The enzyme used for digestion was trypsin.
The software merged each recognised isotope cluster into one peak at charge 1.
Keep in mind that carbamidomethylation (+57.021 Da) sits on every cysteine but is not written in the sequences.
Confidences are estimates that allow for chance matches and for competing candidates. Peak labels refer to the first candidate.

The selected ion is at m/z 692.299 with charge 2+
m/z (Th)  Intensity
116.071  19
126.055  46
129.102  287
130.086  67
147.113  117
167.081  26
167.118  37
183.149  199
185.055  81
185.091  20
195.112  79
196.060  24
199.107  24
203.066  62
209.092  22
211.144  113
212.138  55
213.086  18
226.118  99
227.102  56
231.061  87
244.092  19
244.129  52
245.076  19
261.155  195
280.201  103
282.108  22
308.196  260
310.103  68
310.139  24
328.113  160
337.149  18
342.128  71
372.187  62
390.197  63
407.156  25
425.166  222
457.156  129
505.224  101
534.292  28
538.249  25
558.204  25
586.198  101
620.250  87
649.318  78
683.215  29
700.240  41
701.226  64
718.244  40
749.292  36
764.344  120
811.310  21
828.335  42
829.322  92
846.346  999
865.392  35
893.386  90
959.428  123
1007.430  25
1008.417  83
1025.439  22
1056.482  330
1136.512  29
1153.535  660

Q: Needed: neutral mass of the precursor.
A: 1382.583 Da, from (m/z − 1.00728) × 2.

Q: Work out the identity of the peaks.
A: 129.102 y1-H2O, 130.086 y1-NH3, 147.113 y1, 167.118 int PP-CO, 183.149 int PL-CO, 185.091 int DP-CO, 195.112 int PP, 199.107 int PE-CO, 203.066 a2, 209.092 int PE-H2O, 211.144 int PL, 213.086 int DP, 227.102 int PE, 231.061 b2, 244.092 int EN, 244.129 y2-NH3, 245.076 int ED, 261.155 y2, 308.196 int PPL, 310.103 b3-H2O, 310.139 int DPP, 328.113 b3, 342.128 int PED, 372.187 y3-H2O, 390.197 y3, 407.156 b4-H2O, 425.166 b4, 457.156 int PEDD, 505.224 y4, 534.292 int PPLPE, 538.249 b5, 586.198 int PEDDE, 620.250 y5, 649.318 int PPLPED, 700.240 int PEDDEN, 749.292 y6, 764.344 b7, 828.335 y7-H2O, 829.322 y7-NH3, 846.346 y7, 959.428 y8, 1056.482 y9, 1136.512 y10-NH3, 1153.535 y10

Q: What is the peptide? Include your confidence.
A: DDPPLPEDDENK (99%)

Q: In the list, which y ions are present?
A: y1, y2, y3, y4, y5, y6, y7, y8, y9 and y10.